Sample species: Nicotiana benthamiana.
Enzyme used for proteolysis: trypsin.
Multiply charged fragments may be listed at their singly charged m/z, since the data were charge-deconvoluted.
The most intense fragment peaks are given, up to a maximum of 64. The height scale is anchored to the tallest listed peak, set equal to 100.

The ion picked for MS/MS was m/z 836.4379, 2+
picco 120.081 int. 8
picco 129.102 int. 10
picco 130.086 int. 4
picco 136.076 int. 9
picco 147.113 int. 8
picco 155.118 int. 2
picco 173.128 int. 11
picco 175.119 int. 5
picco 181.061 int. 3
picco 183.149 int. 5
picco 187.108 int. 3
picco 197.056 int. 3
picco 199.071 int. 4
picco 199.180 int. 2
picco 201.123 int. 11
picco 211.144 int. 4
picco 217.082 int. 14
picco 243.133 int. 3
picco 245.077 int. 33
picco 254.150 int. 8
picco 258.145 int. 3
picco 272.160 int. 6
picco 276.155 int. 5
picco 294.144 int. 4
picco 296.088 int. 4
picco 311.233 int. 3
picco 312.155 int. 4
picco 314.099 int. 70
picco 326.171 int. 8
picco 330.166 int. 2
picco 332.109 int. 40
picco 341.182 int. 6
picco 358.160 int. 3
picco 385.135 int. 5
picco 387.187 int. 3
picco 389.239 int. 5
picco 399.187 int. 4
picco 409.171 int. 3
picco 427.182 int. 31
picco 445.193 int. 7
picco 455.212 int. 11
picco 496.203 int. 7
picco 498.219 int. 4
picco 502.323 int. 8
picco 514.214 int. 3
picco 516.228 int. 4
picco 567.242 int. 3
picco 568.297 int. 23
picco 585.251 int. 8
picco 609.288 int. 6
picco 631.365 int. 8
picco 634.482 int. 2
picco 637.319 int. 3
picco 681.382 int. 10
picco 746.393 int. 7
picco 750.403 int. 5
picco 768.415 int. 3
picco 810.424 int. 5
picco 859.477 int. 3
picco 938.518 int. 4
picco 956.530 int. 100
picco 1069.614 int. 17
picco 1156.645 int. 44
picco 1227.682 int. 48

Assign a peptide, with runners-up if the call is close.
DESIASLPIDELIEK 0.99

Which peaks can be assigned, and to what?
y1-H2O 129.102, y1-NH3 130.086, y1 147.113, SI-CO internal 173.128, LP-CO internal 183.149, SI internal 201.123, LP internal 211.144, a2 217.082, EL internal 243.133, b2 245.077, SIA-H2O internal 254.150, y2-H2O 258.145, SIA internal 272.160, y2 276.155, ESI-H2O internal 312.155, b3-H2O 314.099, PID internal 326.171, ESI internal 330.166, b3 332.109, IDE internal 358.160, y3 389.239, b4-H2O 427.182, b4 445.193, PIDE internal 455.212, b5-H2O 498.219, y4 502.323, b5 516.228, PIDEL internal 568.297, b6-H2O 585.251, y5 631.365, PIDELI internal 681.382, y6 746.393, y7 859.477, y8-H2O 938.518, y8 956.530, y9 1069.614, y10 1156.645, y11 1227.682

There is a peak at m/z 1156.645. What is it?
Assignment for m/z 1156.645: y10, i.e. the last 10 residues (SLPIDELIEK), charge 1+.

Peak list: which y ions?
y1, y2, y3, y4, y5, y6, y7, y8, y9, y10 and y11.

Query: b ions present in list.
b2, b3, b4 and b5.